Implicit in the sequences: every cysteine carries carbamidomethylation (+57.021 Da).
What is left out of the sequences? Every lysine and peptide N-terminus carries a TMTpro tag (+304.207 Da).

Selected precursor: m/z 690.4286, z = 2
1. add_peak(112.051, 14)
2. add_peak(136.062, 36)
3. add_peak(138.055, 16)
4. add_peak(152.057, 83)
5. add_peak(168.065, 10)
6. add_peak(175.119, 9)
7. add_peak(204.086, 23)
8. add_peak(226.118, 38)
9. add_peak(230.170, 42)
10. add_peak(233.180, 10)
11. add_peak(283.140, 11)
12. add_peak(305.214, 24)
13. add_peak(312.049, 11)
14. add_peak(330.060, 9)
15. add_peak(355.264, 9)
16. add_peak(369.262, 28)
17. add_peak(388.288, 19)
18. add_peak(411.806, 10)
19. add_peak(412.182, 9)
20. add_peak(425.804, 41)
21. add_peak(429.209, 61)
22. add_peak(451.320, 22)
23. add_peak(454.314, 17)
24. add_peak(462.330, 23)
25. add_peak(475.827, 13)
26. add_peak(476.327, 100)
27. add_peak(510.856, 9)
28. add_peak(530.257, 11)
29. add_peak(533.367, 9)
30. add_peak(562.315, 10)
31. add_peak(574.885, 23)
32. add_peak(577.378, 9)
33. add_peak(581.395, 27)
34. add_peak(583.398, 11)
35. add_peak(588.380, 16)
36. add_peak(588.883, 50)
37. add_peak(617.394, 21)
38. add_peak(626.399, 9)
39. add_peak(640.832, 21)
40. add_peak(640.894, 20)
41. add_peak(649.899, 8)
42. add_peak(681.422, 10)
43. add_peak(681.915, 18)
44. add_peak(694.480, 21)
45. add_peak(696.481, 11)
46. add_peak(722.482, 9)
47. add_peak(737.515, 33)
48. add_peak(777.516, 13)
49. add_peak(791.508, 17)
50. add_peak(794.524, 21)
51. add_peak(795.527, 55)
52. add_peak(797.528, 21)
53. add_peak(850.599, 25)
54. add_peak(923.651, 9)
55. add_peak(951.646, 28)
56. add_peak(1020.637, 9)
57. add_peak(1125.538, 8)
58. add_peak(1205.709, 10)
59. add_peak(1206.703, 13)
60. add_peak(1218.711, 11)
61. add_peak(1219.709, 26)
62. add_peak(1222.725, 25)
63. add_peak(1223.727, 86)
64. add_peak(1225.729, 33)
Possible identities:
1. KLTPQGQ	good, 95%
Precursor error: -0.2 ppm
Bonds covered: 5 of 6
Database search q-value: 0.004
Observed mass: 1378.843 Da
Peptide ends: one end was not made by the enzyme
Annotation:
305.214 whole tag
412.182 y4-NH3
429.209 y4
530.257 y5
588.883 b5 2+
617.394 b6 2+
681.422 precursor-H2O 2+
681.915 precursor-NH3 2+
737.515 b1
850.599 b2
923.651 a3
951.646 b3

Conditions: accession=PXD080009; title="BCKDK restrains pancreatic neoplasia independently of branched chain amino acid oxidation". Sample organism: Mus musculus. Conditions of this sample: material: pancreas tissue; extract: phosphopeptide enrichment (Fe-NTA). Enzyme: trypsin. Setup: Orbitrap Fusion Lumos, HCD.